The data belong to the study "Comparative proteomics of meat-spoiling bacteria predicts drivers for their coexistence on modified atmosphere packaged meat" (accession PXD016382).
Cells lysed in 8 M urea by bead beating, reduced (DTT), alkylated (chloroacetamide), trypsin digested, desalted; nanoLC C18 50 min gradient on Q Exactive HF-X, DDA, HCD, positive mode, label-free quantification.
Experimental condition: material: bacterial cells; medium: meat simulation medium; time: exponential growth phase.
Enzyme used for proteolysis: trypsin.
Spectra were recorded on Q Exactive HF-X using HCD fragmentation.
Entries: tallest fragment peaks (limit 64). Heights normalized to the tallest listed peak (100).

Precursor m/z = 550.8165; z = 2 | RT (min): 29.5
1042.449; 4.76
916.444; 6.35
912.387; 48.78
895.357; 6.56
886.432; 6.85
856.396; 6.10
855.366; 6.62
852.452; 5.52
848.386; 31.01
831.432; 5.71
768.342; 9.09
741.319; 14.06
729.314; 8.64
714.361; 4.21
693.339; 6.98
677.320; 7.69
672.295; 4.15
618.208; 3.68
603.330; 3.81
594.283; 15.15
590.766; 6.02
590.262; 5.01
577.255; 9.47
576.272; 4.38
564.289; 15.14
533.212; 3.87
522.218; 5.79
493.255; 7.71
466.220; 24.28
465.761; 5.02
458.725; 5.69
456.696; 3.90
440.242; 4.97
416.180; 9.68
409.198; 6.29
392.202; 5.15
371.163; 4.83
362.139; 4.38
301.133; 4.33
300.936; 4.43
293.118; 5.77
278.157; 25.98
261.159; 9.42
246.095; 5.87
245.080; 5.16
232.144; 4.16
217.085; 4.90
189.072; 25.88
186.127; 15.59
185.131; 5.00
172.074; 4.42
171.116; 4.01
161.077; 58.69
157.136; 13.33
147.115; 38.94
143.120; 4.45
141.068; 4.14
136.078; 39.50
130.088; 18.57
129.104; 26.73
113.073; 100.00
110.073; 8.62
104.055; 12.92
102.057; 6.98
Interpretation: GLVEVDKQGR (confidence 65%)
Annotation:
1042.449; 4.76 <?>
916.444; 6.35 <?>
912.387; 48.78 <?>
895.357; 6.56 <?>
886.432; 6.85 <?>
856.396; 6.10 <?>
855.366; 6.62 <?>
852.452; 5.52 <b8-NH3>
848.386; 31.01 <?>
831.432; 5.71 <?>
768.342; 9.09 <?>
741.319; 14.06 <?>
729.314; 8.64 <?>
714.361; 4.21 <?>
693.339; 6.98 <?>
677.320; 7.69 <?>
672.295; 4.15 <?>
618.208; 3.68 <?>
603.330; 3.81 <y5>
594.283; 15.15 <?>
590.766; 6.02 <?>
590.262; 5.01 <?>
577.255; 9.47 <?>
576.272; 4.38 <?>
564.289; 15.14 <?>
533.212; 3.87 <?>
522.218; 5.79 <?>
493.255; 7.71 <?>
466.220; 24.28 <?>
465.761; 5.02 <y8²⁺>
458.725; 5.69 <?>
456.696; 3.90 <?>
440.242; 4.97 <?>
416.180; 9.68 <?>
409.198; 6.29 <?>
392.202; 5.15 <?>
371.163; 4.83 <?>
362.139; 4.38 <?>
301.133; 4.33 <?>
300.936; 4.43 <?>
293.118; 5.77 <?>
278.157; 25.98 <?>
261.159; 9.42 <?>
246.095; 5.87 <?>
245.080; 5.16 <?>
232.144; 4.16 <y2>
217.085; 4.90 <?>
189.072; 25.88 <?>
186.127; 15.59 <?>
185.131; 5.00 <?>
172.074; 4.42 <?>
171.116; 4.01 <b2>
161.077; 58.69 <?>
157.136; 13.33 <?>
147.115; 38.94 <?>
143.120; 4.45 <a2>
141.068; 4.14 <?>
136.078; 39.50 <?>
130.088; 18.57 <?>
129.104; 26.73 <?>
113.073; 100.00 <?>
110.073; 8.62 <?>
104.055; 12.92 <?>
102.057; 6.98 <imm E>